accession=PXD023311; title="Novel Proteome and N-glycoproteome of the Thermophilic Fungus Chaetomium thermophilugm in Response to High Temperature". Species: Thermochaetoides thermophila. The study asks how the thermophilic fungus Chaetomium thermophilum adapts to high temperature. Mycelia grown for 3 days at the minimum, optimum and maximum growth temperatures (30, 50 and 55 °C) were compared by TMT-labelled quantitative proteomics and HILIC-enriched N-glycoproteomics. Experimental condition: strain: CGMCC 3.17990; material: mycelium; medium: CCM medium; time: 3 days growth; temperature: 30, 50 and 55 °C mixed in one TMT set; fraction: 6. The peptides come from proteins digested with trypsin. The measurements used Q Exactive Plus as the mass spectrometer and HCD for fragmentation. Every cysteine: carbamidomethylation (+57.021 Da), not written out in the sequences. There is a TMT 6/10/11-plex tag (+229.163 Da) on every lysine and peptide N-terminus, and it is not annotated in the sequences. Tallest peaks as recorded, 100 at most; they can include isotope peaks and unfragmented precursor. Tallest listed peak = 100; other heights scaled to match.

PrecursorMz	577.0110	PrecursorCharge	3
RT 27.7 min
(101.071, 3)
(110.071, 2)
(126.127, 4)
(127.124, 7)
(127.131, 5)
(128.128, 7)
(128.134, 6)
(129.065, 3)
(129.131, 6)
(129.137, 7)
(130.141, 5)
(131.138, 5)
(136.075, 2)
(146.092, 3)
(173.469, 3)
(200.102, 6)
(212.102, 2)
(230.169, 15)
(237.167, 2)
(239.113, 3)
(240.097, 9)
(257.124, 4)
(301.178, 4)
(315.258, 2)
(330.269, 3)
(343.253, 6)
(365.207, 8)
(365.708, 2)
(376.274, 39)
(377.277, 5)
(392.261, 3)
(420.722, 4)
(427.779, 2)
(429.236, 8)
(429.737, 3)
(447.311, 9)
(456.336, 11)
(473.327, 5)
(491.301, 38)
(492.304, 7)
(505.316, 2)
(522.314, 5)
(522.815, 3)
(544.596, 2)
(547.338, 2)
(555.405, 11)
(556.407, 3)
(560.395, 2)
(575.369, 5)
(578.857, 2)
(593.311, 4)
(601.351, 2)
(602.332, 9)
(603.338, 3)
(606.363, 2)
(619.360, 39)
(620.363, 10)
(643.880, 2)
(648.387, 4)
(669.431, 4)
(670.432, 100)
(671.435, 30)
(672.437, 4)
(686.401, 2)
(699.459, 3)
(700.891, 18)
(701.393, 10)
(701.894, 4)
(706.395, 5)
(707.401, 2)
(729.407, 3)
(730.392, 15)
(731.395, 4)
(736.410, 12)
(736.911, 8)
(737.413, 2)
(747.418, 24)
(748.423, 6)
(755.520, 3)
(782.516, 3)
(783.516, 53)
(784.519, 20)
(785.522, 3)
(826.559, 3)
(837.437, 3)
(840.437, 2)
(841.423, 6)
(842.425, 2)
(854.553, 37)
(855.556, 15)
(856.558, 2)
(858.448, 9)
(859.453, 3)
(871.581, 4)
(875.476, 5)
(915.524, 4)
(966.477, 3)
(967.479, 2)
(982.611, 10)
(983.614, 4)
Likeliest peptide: ILVDLAQQQDK (confidence 0.99)
Mods: only the fixed ones
Chemical formula: C71[13C]8H135N17[15N]2O23
Calculated monoisotopic mass: 1728.0187 Da
Precursor mass error: -4.4 ppm
Share of listed intensity explained: 77%
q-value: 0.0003
Order taken from the database: none
What each peak is: y1 at 376.274, y2 at 491.301, y3 at 619.360, y4 at 747.418, y5 at 875.476, b1 at 343.253, b2 at 456.336, b3 at 555.405, b4 at 670.432, b5 at 783.516, b6 at 854.553, b7 at 982.611, y3-H2O at 601.351, y3-NH3 at 602.332, y3-H2O^2 at 301.178, y4-H2O at 729.407, y4-NH3 at 730.392, y4-H2O^2 at 365.207, y5-NH3 at 858.448, y5-H2O^2 at 429.236, a1 at 315.258, a5 at 755.520, a6 at 826.559, internal AQ at 200.102, internal QQ at 257.124, imm. Q at 101.071, cleaved tag at 230.169, tag reporter at 126.127, tag reporter at 127.124, tag reporter at 127.131, tag reporter at 128.128, tag reporter at 128.134, tag reporter at 129.131, tag reporter at 129.137, tag reporter at 130.141, tag reporter at 131.138, y4-H2O^2 iso1 at 365.708, y1 iso1 at 377.277, y5-H2O^2 iso1 at 429.737, y2 iso1 at 492.304, b3 iso1 at 556.407, y3-NH3 iso1 at 603.338, y3 iso1 at 620.363, b4 iso1 at 671.435, b4 iso2 at 672.437, y4-NH3 iso1 at 731.395, y4 iso1 at 748.423, b5 iso1 at 784.519, b5 iso2 at 785.522, b6 iso1 at 855.556, b6 iso2 at 856.558, y5-NH3 iso1 at 859.453, b7 iso1 at 983.614